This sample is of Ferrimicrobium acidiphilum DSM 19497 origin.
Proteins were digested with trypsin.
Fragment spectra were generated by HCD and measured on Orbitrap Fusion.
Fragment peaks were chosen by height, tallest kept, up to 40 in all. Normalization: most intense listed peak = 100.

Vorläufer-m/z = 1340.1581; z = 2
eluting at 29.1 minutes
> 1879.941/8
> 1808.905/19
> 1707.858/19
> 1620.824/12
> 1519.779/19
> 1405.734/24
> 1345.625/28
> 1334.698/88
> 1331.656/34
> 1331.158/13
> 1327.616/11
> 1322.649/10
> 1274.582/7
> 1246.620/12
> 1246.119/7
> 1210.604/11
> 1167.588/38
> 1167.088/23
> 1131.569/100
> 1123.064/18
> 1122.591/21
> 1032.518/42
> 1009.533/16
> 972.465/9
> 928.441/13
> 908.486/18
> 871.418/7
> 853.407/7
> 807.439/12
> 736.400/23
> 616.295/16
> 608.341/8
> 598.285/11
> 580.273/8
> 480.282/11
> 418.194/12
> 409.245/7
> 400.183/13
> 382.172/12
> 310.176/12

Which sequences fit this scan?
1. TSASAPTPSATSTNAPDLTTAGAQAVYK, 0.99

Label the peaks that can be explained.
310.176 -> y2 | 409.245 -> y3 | 480.282 -> y4 | 608.341 -> y5 | 736.400 -> y7 | 807.439 -> y8 | 908.486 -> y9 | 1009.533 -> y10 | 1334.698 -> y13 | 1405.734 -> y14 | 1519.779 -> y15 | 1620.824 -> y16 | 1707.858 -> y17 | 1808.905 -> y18 | 1879.941 -> y19 | 1032.518 -> y21^2 | 1131.569 -> y23^2 | 1167.088 -> y24^2 | 1210.604 -> y25^2 | 1246.119 -> y26^2 | 418.194 -> b5 | 616.295 -> b7 | 871.418 -> b10 | 972.465 -> b11 | 1274.582 -> b14 | 1345.625 -> b15 | 1123.064 -> y23-NH3^2 | 400.183 -> b5-H2O | 598.285 -> b7-H2O | 853.407 -> b10-H2O | 1327.616 -> b15-H2O | 1331.158 -> p-H2O^2 | 1331.656 -> p-NH3^2 | 1167.588 -> y24^2+i | 1246.620 -> y26^2+i